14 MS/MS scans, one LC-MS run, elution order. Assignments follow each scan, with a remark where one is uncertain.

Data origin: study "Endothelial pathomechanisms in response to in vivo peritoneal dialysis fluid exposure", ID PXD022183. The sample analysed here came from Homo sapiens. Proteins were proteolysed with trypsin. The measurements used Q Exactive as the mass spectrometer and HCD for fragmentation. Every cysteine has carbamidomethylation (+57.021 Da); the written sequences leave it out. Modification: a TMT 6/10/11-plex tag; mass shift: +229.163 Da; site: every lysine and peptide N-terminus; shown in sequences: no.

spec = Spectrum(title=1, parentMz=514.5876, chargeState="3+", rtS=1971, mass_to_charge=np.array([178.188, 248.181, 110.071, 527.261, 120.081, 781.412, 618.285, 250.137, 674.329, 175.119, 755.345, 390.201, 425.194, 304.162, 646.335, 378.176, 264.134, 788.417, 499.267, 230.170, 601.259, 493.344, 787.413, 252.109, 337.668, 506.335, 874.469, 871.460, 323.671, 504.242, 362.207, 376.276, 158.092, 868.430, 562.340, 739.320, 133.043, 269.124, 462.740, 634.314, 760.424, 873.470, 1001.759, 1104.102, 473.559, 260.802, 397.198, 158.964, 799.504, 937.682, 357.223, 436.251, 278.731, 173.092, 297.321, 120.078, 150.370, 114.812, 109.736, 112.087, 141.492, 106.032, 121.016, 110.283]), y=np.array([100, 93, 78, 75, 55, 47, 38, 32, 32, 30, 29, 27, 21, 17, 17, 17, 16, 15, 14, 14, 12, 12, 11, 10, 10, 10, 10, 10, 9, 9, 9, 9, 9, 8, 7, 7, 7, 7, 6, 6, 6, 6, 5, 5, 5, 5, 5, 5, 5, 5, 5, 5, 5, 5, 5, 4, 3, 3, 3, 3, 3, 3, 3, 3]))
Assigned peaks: 175.119 -> y1; 304.162 -> y2; 504.242 -> y4; 618.285 -> y5; 755.345 -> y6; 378.176 -> y6^2; 868.430 -> y7; 390.201 -> b1; 527.261 -> b2; 264.134 -> b2^2; 674.329 -> b3; 337.668 -> b3^2; 787.413 -> b4; 462.740 -> b5^2; 158.092 -> y1-NH3; 601.259 -> y5-NH3; 362.207 -> a1; 499.267 -> a2; 646.335 -> a3; 252.109 -> internal-HN; 110.071 -> imm(H); 112.087 -> imm(R-NH3); 120.081 -> imm(F); 133.043 -> imm(C(cam)); 230.170 -> whole tag
Ranking: {"CHFIHNAEER": "confident"}
Precursor mass error: +0.1 ppm
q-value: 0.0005
Protein: mRNA decay activator protein ZFP36L1 (ZFP36L1, Q07352)
Order not shown by the fragments: A7-E8

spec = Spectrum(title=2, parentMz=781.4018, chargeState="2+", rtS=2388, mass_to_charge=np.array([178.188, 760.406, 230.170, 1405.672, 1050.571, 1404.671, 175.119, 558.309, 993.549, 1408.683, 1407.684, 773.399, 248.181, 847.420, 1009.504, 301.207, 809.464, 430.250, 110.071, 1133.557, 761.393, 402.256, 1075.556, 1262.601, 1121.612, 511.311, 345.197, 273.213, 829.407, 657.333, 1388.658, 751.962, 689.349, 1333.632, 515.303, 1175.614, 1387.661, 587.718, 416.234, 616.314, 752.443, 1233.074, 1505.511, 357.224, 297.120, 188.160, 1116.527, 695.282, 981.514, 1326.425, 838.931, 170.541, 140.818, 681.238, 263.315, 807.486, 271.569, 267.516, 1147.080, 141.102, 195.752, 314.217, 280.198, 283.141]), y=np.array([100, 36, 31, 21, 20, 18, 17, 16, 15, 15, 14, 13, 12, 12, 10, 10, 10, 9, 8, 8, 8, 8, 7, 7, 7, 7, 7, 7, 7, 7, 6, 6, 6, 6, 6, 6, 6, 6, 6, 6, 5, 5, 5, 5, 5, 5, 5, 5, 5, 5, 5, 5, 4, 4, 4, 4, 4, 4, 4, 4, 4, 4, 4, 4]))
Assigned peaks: 175.119 -> y1; 616.314 -> y5; 301.207 -> b1; 430.250 -> b2; 558.309 -> b3; 689.349 -> b4; 847.420 -> b6; 829.407 -> b6-H2O; 273.213 -> a1; 402.256 -> a2; 230.170 -> whole tag
Ranking: {"AEQMASVQNAQR": "fairly confident"}
Precursor mass error: +0.6 ppm
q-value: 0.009
Protein: Tight junction protein 2 (TJP2, Q9UDY2)
Order not shown by the fragments: A5-S6, Q8-Q11

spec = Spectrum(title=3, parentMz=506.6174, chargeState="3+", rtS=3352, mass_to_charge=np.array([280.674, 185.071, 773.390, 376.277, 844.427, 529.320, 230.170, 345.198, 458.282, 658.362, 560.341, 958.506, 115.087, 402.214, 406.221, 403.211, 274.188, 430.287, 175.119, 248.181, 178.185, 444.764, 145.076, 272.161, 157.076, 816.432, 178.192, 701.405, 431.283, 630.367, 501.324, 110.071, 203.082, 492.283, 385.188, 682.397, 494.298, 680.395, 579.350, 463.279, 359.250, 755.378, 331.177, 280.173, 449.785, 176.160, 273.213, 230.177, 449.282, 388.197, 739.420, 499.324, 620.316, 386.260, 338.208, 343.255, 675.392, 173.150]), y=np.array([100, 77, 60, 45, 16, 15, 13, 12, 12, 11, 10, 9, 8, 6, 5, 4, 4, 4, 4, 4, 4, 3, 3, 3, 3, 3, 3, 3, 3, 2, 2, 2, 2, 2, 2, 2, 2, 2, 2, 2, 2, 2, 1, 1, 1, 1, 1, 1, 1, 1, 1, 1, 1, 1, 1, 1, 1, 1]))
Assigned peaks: -
Ranking: unassigned

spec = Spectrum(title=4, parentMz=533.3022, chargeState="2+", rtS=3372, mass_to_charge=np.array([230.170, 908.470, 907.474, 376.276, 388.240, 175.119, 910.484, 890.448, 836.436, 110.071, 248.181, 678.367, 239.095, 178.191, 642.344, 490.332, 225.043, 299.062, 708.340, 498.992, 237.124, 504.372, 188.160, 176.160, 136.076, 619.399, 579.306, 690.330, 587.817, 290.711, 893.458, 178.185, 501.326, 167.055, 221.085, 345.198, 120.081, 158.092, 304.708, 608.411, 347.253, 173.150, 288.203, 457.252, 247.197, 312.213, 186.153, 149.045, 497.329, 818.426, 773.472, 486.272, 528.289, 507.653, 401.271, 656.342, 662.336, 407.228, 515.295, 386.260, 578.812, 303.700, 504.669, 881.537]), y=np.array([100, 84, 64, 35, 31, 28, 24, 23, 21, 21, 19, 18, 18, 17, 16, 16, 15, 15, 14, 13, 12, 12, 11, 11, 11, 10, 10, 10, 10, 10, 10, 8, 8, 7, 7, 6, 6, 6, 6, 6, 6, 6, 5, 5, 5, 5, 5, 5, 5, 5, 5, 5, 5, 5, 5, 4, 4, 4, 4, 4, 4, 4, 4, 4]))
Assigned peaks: -
Ranking: no reliable match

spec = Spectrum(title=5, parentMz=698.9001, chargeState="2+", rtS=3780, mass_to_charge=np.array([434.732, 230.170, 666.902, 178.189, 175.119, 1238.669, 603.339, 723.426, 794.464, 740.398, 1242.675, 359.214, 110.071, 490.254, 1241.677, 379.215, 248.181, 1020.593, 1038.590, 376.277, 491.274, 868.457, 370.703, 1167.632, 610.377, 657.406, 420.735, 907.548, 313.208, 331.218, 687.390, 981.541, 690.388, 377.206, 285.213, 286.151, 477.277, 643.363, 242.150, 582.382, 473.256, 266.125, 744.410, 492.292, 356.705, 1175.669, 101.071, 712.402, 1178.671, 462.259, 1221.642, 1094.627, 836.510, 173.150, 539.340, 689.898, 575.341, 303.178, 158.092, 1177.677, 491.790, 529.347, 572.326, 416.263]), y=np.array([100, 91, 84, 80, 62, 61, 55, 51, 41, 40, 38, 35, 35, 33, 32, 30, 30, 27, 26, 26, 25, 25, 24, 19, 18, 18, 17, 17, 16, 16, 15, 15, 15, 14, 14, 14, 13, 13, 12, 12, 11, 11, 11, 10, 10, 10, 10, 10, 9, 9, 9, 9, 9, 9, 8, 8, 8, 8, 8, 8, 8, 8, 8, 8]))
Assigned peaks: 175.119 -> y1; 303.178 -> y2; 416.263 -> y3; 529.347 -> y4; 657.406 -> y5; 794.464 -> y6; 907.548 -> y7; 1038.590 -> y8; 359.214 -> b1; 490.254 -> b2; 603.339 -> b3; 740.398 -> b4; 370.703 -> b4^2; 868.457 -> b5; 434.732 -> b5^2; 981.541 -> b6; 491.274 -> b6^2; 1094.627 -> b7; 158.092 -> y1-NH3; 286.151 -> y2-NH3; 331.218 -> a1; 462.259 -> a2; 575.341 -> a3; 712.402 -> a4; 689.898 -> precursor-H2O^2; 690.388 -> precursor-NH3^2; 242.150 -> internal-QI; 266.125 -> internal-HQ; 492.292 -> internal-LHQI; 101.071 -> imm(Q); 110.071 -> imm(H); 230.170 -> whole tag
Ranking: {"EMLHQIIQR": "confident"}
Precursor mass error: -0.2 ppm
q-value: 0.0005
Protein: Tumor necrosis factor alpha-induced protein 8 (TNFAIP8, O95379)
Order not shown by the fragments: none

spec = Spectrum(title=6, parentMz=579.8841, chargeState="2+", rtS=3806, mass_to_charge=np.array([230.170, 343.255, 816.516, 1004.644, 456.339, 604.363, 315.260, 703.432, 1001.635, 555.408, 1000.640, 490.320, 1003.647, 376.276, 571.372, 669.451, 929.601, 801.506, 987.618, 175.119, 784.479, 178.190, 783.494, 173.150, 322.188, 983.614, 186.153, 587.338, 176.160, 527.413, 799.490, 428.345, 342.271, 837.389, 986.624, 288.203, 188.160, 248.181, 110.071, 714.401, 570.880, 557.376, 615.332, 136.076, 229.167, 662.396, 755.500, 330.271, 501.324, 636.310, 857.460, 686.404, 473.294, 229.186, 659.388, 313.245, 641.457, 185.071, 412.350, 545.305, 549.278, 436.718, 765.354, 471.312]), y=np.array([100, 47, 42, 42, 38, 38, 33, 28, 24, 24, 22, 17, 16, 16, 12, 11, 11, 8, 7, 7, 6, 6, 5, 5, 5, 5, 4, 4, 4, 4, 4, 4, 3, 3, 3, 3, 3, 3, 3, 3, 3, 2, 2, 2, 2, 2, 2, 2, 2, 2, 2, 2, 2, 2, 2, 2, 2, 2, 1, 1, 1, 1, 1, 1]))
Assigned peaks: -
Ranking: no confident match

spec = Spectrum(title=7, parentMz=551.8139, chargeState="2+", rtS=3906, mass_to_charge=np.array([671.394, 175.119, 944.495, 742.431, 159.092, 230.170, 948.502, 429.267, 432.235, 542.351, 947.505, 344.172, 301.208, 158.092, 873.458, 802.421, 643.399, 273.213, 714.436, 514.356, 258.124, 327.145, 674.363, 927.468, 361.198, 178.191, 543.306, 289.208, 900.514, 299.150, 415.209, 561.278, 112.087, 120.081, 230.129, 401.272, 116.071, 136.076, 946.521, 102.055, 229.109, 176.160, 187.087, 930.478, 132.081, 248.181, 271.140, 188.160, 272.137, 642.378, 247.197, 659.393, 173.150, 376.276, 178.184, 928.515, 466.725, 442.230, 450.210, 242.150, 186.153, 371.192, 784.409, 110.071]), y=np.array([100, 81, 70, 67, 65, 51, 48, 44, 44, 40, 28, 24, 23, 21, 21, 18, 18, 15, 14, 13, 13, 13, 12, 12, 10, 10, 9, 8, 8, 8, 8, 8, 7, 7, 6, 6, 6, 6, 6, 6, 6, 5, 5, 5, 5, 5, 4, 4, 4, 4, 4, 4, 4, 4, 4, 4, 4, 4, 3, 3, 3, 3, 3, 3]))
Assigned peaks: 175.119 -> y1; 361.198 -> y2; 432.235 -> y3; 561.278 -> y4; 674.363 -> y5; 802.421 -> y6; 301.208 -> b1; 429.267 -> b2; 542.351 -> b3; 671.394 -> b4; 742.431 -> b5; 928.515 -> b6; 158.092 -> y1-NH3; 344.172 -> y2-NH3; 415.209 -> y3-NH3; 272.137 -> y4-H2O^2; 784.409 -> y6-H2O; 273.213 -> a1; 401.272 -> a2; 514.356 -> a3; 643.399 -> a4; 714.436 -> a5; 900.514 -> a6; 543.306 -> precursor-NH3^2; 230.129 -> internal-AW-CO; 242.150 -> internal-QL; 258.124 -> internal-AW; 371.192 -> internal-QLE; 442.230 -> internal-QLEA; 102.055 -> imm(E); 112.087 -> imm(R-NH3); 159.092 -> imm(W); 230.170 -> whole tag
Ranking: {"AQLEAWR": "confident"}
Precursor mass error: -0.1 ppm
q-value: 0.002
Protein: TRIO and F-actin-binding protein (TRIOBP, Q9H2D6)
Order not shown by the fragments: none

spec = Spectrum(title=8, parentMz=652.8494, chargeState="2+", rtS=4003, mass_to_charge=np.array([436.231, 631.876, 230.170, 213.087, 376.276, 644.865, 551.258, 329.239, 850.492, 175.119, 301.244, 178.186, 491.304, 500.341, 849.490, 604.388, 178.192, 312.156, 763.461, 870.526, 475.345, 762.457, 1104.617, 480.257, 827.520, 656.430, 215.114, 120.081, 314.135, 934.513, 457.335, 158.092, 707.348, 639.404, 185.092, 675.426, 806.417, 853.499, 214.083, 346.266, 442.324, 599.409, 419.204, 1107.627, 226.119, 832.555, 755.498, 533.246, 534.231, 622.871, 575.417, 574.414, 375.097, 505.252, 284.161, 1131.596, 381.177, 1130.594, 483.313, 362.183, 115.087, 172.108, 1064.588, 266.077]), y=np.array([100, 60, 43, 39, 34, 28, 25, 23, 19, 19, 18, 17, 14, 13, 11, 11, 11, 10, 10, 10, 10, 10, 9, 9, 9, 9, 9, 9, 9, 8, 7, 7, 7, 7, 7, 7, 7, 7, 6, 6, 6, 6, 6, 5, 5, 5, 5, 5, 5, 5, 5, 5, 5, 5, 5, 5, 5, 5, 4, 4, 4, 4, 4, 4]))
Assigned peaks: -
Ranking: no confident match

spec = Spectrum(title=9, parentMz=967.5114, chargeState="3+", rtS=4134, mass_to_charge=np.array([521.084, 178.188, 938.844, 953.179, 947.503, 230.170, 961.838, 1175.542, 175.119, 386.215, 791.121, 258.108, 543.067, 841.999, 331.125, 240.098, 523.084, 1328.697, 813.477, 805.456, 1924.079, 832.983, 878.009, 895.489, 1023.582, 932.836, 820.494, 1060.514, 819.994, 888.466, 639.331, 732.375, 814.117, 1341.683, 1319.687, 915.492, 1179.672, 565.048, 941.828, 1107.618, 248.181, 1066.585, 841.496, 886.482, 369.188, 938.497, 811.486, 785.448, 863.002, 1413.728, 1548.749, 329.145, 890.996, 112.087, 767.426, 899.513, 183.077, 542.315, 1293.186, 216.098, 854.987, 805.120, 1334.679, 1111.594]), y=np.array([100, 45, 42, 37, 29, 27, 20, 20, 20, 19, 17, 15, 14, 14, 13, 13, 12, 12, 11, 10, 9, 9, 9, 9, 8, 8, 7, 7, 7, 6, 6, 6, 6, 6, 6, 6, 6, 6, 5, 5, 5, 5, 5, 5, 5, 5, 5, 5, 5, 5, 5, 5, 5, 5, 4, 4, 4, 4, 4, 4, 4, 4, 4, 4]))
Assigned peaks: -
Ranking: none found

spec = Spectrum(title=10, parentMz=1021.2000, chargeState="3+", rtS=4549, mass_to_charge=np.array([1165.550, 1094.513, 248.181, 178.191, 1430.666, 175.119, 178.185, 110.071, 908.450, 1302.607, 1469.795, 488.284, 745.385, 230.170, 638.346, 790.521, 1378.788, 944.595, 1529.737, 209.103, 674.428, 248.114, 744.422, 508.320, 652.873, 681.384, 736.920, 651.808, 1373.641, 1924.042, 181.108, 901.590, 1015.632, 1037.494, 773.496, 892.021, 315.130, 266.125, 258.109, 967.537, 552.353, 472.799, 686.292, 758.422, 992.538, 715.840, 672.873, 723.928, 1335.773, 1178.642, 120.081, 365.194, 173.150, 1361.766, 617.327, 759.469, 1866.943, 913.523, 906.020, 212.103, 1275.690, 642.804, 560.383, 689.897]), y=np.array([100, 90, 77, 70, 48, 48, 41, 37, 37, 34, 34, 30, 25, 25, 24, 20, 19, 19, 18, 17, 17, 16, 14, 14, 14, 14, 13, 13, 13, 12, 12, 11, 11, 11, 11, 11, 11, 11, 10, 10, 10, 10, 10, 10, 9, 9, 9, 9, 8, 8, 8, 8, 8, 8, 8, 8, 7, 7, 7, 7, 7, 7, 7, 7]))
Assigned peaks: -
Ranking: no peptide assigned

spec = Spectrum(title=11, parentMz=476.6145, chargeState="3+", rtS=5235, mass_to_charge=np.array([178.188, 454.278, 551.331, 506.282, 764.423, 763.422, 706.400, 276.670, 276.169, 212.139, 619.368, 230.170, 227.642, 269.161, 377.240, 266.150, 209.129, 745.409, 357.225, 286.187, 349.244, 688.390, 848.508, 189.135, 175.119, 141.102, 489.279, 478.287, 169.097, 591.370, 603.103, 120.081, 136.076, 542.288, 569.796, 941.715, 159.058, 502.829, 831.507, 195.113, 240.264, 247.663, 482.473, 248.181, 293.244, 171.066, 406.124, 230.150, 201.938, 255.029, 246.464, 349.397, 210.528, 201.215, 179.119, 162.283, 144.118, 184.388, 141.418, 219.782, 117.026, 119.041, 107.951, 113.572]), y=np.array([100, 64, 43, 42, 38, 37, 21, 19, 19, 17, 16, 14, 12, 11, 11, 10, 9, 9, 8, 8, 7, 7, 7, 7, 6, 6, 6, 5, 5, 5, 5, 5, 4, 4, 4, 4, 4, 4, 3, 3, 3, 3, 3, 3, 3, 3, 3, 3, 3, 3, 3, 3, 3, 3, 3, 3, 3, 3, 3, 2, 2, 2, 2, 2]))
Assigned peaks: -
Ranking: no peptide assigned

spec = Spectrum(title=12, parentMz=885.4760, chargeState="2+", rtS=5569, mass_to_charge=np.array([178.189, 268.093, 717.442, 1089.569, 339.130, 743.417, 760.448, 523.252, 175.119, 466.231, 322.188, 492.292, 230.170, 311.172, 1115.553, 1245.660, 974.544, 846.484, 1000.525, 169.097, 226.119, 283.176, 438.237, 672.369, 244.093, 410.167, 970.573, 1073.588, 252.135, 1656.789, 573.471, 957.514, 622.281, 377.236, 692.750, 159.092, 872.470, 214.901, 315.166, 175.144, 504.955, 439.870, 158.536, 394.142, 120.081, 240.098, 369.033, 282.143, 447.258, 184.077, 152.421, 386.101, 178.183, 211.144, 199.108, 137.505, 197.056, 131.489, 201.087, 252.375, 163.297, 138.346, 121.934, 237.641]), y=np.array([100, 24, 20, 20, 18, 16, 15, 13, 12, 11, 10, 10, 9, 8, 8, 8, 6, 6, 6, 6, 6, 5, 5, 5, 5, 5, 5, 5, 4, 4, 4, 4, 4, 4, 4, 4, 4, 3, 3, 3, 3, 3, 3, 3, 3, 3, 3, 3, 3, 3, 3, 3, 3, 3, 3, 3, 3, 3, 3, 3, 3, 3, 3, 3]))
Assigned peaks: -
Ranking: not identified

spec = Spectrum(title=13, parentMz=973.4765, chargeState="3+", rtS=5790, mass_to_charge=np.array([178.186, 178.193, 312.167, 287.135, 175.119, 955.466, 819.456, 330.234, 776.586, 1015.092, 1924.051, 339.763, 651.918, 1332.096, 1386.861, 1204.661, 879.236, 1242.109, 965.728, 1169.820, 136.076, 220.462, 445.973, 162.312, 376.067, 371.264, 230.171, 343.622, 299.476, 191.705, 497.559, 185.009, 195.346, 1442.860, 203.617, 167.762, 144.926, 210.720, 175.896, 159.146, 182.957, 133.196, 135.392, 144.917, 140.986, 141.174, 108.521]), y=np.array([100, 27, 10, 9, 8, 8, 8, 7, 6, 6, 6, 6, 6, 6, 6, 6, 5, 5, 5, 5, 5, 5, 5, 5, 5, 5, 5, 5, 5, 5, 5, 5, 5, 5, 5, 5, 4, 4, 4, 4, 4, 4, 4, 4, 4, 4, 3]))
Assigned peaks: -
Ranking: no reliable match

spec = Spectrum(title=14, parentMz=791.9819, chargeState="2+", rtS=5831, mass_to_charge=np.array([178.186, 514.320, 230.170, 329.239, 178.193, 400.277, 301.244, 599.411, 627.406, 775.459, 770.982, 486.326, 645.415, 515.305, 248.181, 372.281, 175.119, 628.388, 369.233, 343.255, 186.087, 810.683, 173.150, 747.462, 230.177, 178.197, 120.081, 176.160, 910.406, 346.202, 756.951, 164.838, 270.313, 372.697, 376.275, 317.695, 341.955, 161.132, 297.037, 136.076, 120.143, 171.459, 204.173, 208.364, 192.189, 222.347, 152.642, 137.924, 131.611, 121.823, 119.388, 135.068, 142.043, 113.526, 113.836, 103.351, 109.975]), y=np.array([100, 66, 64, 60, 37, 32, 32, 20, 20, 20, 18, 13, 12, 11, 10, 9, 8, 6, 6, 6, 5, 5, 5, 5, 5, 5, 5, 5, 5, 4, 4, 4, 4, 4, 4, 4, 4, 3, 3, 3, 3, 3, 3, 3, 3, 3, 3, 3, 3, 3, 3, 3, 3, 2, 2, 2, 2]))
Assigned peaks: -
Ranking: unidentified